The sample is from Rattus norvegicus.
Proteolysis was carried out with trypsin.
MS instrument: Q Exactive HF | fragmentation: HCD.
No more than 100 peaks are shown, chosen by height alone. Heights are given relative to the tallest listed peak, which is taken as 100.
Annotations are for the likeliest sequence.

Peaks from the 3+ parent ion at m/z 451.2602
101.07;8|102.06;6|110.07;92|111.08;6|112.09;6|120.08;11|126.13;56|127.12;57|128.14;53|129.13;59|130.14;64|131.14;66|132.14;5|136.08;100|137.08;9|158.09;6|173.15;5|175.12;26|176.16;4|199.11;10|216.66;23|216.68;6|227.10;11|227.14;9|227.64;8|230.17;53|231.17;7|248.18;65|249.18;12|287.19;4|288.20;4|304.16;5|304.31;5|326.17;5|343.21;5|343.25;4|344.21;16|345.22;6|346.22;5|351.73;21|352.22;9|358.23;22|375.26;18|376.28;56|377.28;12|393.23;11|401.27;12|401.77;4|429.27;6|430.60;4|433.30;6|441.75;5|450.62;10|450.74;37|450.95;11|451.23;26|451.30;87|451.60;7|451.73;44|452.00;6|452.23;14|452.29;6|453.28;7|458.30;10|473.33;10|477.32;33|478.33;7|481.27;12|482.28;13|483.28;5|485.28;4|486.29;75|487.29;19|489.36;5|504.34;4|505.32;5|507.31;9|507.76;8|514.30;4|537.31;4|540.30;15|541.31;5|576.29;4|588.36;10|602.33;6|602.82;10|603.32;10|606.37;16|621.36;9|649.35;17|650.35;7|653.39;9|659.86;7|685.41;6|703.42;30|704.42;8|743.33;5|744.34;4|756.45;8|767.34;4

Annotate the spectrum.
y_1 +K[TMT6plex] 376.28, y_2 +T 477.32, y_3 +E 606.37, y_4 +P 703.42, b_1 +[TMT6plex]-Q 358.23, b_2 +Q 486.29, b_3 +Y 649.35, y_3-H2O 588.36, y_4-H2O 685.41, y_4-H2O(2+) 343.21, a_2 458.30, a_3 621.36, immonium Q 101.07, immonium E 102.06, immonium Y 136.08, whole tag 230.17, tag reporter 126.13, tag reporter 127.12, tag reporter 128.14, tag reporter 129.13, tag reporter 130.14, tag reporter 131.14, tag reporter 13C 132.14, immonium Y 13C 137.08, whole tag 13C 231.17, y_1 13C 377.28, y_2 13C 478.33, b_2 13C 487.29, b_3 13C 650.35, y_4 13C 704.42

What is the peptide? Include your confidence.
[TMT6plex]-QQYPETK[TMT6plex]
Confidence in the match: 99%

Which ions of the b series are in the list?
b1, b2 and b3.

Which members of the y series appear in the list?
y1, y2, y3 and y4.

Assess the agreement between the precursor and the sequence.
Compared with the calculated m/z (451.2589), the error amounts to +2.9 ppm.

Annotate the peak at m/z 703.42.
Peak at m/z 703.42, assigned y_4: the last 4 residues (PETK), charge 1+.